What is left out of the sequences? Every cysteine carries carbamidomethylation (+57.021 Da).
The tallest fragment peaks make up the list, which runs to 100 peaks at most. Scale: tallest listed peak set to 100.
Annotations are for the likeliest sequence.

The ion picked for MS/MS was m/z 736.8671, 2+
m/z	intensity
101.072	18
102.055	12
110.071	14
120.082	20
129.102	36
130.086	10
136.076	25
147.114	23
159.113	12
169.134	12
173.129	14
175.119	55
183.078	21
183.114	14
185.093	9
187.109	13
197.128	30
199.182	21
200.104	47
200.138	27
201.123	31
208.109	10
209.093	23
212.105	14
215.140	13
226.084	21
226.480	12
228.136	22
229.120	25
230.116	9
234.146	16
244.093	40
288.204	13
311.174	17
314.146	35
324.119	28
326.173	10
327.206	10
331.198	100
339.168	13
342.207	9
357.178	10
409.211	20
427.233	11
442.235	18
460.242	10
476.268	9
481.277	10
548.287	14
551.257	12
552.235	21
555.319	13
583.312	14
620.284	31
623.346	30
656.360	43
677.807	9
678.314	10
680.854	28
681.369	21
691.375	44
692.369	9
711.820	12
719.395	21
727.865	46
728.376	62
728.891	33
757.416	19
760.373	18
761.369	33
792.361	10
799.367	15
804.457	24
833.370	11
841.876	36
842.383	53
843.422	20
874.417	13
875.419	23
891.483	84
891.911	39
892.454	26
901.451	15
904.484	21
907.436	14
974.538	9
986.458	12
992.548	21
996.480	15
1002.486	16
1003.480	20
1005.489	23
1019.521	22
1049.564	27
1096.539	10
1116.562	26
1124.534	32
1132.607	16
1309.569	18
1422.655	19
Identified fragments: y(1) +K = 147.114 | y(2) +S = 234.146 | y(3) +P = 331.198 | y(4) +E = 460.242 | y(6) +PV = 656.360 | y(7) +T = 757.416 | y(8) +F = 904.484 | y(9) +D = 1019.521 | y(10) +L = 1132.607 | y(1)-H2O = 129.102 | y(1)-NH3 = 130.086 | y(4)-H2O = 442.235 | y(9)-NH3 = 1002.486 | b(2)-H2O = 208.109 | b(2)-NH3 = 209.093 | b(3)-NH3 = 324.119 | b(5)-H2O = 551.257 | b(5)-NH3 = 552.235 | b(7)-H2O = 799.367 | b(9)-NH3 = 996.480 | b(10)-H2O = 1124.534 | a(1) = 101.072 | prec-H2O^2 = 727.865 | int(PDL) = 326.173 | imm E = 102.055 | imm F = 120.082
Matches:
1. QPDLDFTPVEPSK	secure, 99%
Mods: none; Elemental formula: C66H101N15O23; Matched intensity: 28%; From protein: DNA replication licensing factor MCM7 (MCM7, P38132); Residues: 625-637; Organism: Saccharomyces cerevisiae

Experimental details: The sample under study is from Saccharomyces cerevisiae. Sample details: strain: W303 background; material: cell extract immunoprecipitate; time: mid S-phase; extract: IgG immunoprecipitation, gel lane cut into 40 slices. Protein digestion was performed with trypsin. Instrument for these spectra: Orbitrap Exploris 480.